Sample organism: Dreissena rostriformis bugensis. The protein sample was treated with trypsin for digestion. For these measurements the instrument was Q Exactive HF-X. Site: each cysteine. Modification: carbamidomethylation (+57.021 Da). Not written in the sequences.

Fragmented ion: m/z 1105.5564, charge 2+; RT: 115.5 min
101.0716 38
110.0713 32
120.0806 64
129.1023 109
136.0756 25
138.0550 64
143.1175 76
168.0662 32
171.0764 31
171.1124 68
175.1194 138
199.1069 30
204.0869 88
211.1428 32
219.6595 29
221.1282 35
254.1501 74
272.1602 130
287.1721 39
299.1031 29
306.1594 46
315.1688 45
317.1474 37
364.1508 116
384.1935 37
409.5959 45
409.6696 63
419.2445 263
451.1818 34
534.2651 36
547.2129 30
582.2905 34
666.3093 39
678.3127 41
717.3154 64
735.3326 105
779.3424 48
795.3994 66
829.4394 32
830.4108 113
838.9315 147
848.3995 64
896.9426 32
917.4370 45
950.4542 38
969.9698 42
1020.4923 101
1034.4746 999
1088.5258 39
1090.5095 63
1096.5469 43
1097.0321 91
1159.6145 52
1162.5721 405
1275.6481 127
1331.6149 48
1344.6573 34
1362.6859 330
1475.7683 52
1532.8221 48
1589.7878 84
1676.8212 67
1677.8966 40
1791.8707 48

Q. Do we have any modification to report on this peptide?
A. Negative.

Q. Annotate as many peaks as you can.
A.
  120.0806 imm F
  143.1175 a2+
  171.1124 b2+
  175.1194 y1+
  254.1501 b3-H2O+
  272.1602 b3+
  306.1594 y2+
  315.1688 internal SGGI
  364.1508 internal TFD
  419.2445 y3+
  451.1818 internal TFDS
  534.2651 b5+
  678.3127 b7+
  717.3154 b8-H2O+
  735.3326 b8+
  779.3424 y6+
  795.3994 y15++
  830.4108 b9-H2O+
  838.9315 b17++
  848.3995 b9+
  917.4370 b10-H2O+
  969.9698 y18++
  1020.4923 y19++
  1034.4746 y9+
  1096.5469 precursor-H2O++
  1097.0321 precursor-NH3++
  1159.6145 b12-NH3+
  1162.5721 y10+
  1275.6481 y11+
  1344.6573 y12-H2O+
  1362.6859 y12+
  1475.7683 y13+
  1532.8221 y14+
  1589.7878 y15+
  1676.8212 b17+
  1791.8707 b18+

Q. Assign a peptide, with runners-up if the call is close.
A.
- GITFDSGGISIKPSANMDLMR, 99%